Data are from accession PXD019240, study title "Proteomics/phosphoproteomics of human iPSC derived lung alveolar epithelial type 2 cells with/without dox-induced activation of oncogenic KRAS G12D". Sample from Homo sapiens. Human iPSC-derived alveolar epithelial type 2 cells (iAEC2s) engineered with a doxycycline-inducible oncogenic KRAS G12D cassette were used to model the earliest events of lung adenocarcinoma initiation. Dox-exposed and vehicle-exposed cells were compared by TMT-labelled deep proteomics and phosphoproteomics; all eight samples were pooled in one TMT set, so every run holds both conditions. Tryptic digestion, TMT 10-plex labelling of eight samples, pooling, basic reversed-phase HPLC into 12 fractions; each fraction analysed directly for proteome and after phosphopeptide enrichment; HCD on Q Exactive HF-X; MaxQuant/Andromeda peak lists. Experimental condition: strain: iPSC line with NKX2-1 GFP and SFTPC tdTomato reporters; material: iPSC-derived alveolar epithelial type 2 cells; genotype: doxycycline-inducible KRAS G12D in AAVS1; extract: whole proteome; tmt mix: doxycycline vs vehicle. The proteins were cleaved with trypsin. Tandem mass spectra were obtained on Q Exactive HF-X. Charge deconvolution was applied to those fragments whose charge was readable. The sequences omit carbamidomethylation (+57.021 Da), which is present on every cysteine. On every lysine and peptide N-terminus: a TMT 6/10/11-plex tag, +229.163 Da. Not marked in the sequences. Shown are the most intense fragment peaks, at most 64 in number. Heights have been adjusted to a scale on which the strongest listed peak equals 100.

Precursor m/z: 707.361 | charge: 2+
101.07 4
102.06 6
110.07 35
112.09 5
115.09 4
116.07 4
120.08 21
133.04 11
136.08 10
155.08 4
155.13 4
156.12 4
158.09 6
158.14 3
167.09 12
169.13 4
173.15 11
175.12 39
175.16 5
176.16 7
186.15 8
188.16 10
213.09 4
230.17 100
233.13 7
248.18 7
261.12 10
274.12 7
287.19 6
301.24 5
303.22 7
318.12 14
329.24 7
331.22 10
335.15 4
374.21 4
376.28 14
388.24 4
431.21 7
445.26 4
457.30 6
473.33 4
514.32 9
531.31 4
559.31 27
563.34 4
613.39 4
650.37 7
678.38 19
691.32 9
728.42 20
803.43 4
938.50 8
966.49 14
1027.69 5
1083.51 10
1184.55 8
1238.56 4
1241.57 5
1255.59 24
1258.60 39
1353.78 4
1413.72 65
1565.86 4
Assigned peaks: 175.12 is y1, 335.15 is y2, 1083.51 is y9, 331.22 is b1, 388.24 is b2, 445.26 is b3, 559.31 is b4, 803.43 is b6, 966.49 is b7, 158.09 is y1-17, 318.12 is y2-17, 431.21 is y3-17, 691.32 is y5-17, 303.22 is a1, 531.31 is a4, 938.50 is a7, 1413.72 is precursor, 374.21 is internal-PYL, 112.09 is immonium R-17, 120.08 is immonium F, 133.04 is immonium C(cam), 136.08 is immonium Y, 230.17 is whole tag
Peptide: TGGNFPYLCR, firm
Modified residues: only the fixed ones
Chemical formula: C60[13C]4H97N16[15N]O17S
Calculated monoisotopic mass: 1412.7074 Da
Intensity explained: 52%
Protein: Maspardin (SPG21, Q9NZD8)
Protein's organism: Homo sapiens
Precursor neutral mass: 1412.707 Da
Stretches of unproven order: F5-P6